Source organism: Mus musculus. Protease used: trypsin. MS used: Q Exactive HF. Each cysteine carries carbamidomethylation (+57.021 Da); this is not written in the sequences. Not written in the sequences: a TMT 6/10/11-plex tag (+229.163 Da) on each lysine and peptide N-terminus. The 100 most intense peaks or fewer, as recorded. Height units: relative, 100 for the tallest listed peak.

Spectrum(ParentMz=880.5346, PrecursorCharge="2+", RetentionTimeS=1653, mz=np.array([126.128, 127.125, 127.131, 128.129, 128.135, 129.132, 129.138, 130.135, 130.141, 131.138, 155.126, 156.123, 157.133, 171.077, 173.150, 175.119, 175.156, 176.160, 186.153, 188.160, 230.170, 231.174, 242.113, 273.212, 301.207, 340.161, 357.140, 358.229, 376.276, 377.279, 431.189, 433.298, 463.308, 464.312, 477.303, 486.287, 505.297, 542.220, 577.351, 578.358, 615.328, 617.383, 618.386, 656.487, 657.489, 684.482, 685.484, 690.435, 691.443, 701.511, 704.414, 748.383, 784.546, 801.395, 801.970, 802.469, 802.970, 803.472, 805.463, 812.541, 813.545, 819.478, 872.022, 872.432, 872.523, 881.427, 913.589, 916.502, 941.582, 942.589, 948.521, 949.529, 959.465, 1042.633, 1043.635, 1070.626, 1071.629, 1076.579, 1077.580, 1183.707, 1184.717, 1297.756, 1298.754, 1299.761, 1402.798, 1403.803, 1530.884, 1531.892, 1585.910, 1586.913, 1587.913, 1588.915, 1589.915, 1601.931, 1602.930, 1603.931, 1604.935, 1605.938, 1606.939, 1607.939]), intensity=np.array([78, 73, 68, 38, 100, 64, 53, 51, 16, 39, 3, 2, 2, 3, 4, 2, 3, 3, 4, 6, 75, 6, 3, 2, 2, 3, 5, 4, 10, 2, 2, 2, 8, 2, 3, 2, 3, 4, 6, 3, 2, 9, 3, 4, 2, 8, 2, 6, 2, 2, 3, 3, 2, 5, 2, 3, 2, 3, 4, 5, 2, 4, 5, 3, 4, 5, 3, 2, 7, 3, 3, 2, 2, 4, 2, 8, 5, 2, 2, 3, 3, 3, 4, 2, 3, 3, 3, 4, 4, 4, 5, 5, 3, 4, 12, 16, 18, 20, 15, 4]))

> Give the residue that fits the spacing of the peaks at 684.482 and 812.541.
gap=128.059; residue=glutamine (Q); residue mass=128.059

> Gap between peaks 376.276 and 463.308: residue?
The step is 87.032; serine (S) has residue mass 87.032 and matches it.

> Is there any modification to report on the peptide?
No modification to report.

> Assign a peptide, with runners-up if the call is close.
PKQEELNSK (prob. 99%)

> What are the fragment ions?
- reporter, 126.13
- reporter, 127.13
- reporter, 127.13
- reporter, 128.13
- reporter, 128.14
- reporter, 129.13
- reporter, 129.14
- reporter, 130.14
- reporter, 130.14
- reporter, 131.14
- cleaved tag, 230.17
- cleaved tag M+1, 231.17
- y1, 376.28
- y1 M+1, 377.28
- y2, 463.31
- y2 M+1, 464.31
- y3, 577.35
- y3 M+1, 578.36
- a2, 656.49
- a2 M+1, 657.49
- b2, 684.48
- b2 M+1, 685.48
- y4, 690.44
- y4 M+1, 691.44
- a3, 784.55
- b3, 812.54
- b3 M+1, 813.55
- y5, 819.48
- precursor-NH3²⁺, 872.02
- precursor-NH3²⁺ M+1, 872.52
- a4, 913.59
- b4, 941.58
- b4 M+1, 942.59
- y6, 948.52
- y6 M+1, 949.53
- a5, 1042.63
- a5 M+1, 1043.64
- b5, 1070.63
- b5 M+1, 1071.63
- y7, 1076.58
- y7 M+1, 1077.58
- b6, 1183.71
- b6 M+1, 1184.72
- b7, 1297.76
- b7 M+1, 1298.75
- b7 M+2, 1299.76

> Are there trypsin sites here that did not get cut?
The count is 1, after K2.